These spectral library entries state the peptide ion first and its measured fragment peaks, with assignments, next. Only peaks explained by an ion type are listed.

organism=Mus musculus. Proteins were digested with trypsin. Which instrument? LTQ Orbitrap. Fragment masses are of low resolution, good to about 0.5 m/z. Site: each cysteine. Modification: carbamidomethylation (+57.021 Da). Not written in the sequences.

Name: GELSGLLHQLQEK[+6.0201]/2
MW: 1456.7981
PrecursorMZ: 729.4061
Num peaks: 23
392.17 8 y3-H2O
523.28 34 y4
536.29 13 y9 2+
557.20 14 b6
579.90 60 y10 2+
588.78 6 b11 2+
627.40 9 y11-H2O 2+
633.41 7 y5-H2O
634.39 21 y5-NH3
636.34 100 y11 2+
651.16 41 y5
652.24 18 y5 iso1
788.37 100 y6
807.47 27 b8
901.43 72 y7
918.37 8 b9-NH3
935.58 36 b9
1014.56 11 y8
1048.54 41 b10
1071.51 27 y9
1158.60 25 y10 or b11-H2O
1176.47 37 b11
1305.59 38 b12
Conf.: high, 99%

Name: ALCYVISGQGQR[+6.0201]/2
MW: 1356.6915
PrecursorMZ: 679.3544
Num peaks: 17
366.12 20 y3
494.15 13 y4
551.23 60 y5
552.24 17 y5 iso1
579.18 16 a5
587.13 8 y10 2+
638.34 41 y6
639.49 13 y6 iso1
670.17 100 p-H2O 2+
720.11 37 b6
751.18 35 y7
752.22 10 y7 iso1
807.29 29 b7
850.37 14 y8
992.30 21 b9
1013.42 10 y9
1177.31 9 b11
Conf.: high, 99%